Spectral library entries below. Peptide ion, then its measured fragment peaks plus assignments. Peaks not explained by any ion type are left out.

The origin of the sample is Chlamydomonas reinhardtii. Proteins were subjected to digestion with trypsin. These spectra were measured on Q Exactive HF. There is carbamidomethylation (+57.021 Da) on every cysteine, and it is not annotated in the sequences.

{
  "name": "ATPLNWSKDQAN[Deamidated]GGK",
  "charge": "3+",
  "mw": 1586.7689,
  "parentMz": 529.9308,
  "peaks": [[129.102, 20, "y1-H2O"], [130.087, 4, "y1-NH3"], [147.113, 8, "y1"], [204.134, 3, "y2"], [261.155, 22, "y3"], [325.187, 15, "int(PLN)"], [376.181, 19, "y4"], [447.219, 7, "y5"], [453.218, 5, "y9(2+)"], [546.261, 23, "y10(2+)"], [558.250, 14, "y6-NH3"], [575.281, 17, "y6"], [699.836, 8, "y13-NH3(2+)"], [905.431, 100, "y9"], [1091.501, 49, "y10"], [1188.529, 14, "y11-NH3"], [1205.554, 52, "y11"], [1318.637, 41, "y12"], [1415.687, 55, "y13"]]
}
How sure: near certain